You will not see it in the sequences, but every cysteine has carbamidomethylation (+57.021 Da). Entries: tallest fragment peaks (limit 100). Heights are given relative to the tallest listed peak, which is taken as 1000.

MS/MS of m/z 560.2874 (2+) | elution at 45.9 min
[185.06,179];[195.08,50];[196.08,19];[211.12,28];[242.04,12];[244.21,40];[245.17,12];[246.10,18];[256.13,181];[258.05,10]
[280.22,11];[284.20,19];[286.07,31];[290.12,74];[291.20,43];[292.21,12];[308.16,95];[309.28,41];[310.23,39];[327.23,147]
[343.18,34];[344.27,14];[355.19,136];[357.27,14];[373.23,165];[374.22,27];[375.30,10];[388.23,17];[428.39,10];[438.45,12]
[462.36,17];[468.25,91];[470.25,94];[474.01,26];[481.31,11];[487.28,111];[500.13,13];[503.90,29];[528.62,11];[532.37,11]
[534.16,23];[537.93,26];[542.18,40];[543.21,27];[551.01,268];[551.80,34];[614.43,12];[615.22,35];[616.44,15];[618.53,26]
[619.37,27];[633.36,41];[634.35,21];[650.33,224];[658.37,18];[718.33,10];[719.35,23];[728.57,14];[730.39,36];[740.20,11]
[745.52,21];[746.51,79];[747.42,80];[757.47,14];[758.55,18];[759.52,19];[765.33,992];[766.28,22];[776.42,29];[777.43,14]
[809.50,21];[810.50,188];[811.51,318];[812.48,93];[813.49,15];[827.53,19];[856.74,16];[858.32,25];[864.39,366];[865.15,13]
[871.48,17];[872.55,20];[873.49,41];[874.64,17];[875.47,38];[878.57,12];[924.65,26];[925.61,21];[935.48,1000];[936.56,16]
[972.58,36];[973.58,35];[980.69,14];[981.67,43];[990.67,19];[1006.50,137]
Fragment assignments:
  373.23 y3 +PEK
  487.28 y4 +N
  650.33 y5 +Y
  765.33 y6 +D
  864.39 y7 +V
  935.48 y8 +A
  468.25 y8(2+)
  1006.50 y9 +A
  503.90 y9(2+)
  185.06 b2 +IA
  256.13 b3 +A
  355.19 b4 +V
  470.25 b5 +D
  633.36 b6 +Y
  615.22 b6-H2O
  730.39 b7-NH3
  327.23 a4
  719.35 a7
  374.22 y3+i
  634.35 b6+i
  766.28 y6+i
  936.56 y8+i
Top candidate: IAAVDYNPEK
Assignment confidence: firm
Calculated monoisotopic mass: 1118.5608 Da | Explained intensity: 61% | Bond coverage: 7 of 9 | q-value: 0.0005 | Order taken from the database: P8-K10

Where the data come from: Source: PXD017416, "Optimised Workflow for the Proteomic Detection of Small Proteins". Source species: Bacillus subtilis subsp. subtilis str. 168. The sample: strain: 168 trp+; material: cells; extract: trypsin digest; method: LTQ Orbitrap Elite, CID. Cleavage enzyme: trypsin. Dissociation method: CID. Low-resolution MS/MS; allow 0.5 m/z on fragment masses.